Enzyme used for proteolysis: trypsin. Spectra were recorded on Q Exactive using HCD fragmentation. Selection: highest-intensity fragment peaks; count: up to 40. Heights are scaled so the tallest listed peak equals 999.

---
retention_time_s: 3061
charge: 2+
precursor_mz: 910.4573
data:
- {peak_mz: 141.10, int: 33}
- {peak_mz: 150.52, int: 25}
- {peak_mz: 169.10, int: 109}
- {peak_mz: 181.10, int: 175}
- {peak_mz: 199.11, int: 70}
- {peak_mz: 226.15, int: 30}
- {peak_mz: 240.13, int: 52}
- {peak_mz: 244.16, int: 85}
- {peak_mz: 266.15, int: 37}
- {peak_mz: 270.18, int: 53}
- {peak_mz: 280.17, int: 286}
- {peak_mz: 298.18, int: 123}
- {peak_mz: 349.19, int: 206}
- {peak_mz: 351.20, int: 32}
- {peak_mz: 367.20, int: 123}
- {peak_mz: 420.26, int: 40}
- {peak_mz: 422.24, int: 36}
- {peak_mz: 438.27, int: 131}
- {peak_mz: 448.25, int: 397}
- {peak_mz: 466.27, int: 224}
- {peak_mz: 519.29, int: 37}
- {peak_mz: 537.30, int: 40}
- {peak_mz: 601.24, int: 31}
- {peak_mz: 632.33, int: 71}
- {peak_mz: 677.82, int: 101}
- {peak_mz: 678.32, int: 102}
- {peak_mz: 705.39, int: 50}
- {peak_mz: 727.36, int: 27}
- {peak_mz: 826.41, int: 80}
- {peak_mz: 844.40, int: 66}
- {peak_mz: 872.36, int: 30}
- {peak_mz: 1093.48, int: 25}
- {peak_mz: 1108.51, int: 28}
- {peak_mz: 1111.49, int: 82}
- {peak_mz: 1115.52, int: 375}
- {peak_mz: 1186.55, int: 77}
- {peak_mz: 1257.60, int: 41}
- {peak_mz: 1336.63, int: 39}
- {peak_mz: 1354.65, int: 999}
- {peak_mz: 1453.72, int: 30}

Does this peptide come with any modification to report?
No, none.

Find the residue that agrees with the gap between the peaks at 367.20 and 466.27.
Observed difference: 99.07. Matching residue: valine (V). Residue mass: 99.07.

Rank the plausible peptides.
#1 PAPTVPAAPSSPDATSEPK	99%

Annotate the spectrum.
141.10 a2; 169.10 b2; 181.10 int(PT-H2O); 199.11 int(PT); 226.15 y2-H2O; 240.13 int(PAA); 244.16 y2; 266.15 b3; 280.17 int(PTV-H2O); 298.18 int(PTV); 349.19 b4-H2O; 367.20 b4; 438.27 a5; 448.25 b5-H2O; 466.27 b5; 537.30 int(PTVPAA); 601.24 int(PDATSE); 632.33 y6; 677.82 y14^2; 678.32 y14^2+i; 705.39 b8; 727.36 y15^2; 826.41 y17^2; 844.40 y8; 1115.52 y11; 1186.55 y12; 1257.60 y13; 1336.63 y14-H2O; 1354.65 y14; 1453.72 y15

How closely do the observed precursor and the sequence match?
The theoretical value, m/z 910.4573, yields a relative error of 0.0 ppm.

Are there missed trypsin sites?
Missed sites: 0.

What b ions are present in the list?
b2, b3, b4, b5 and b8.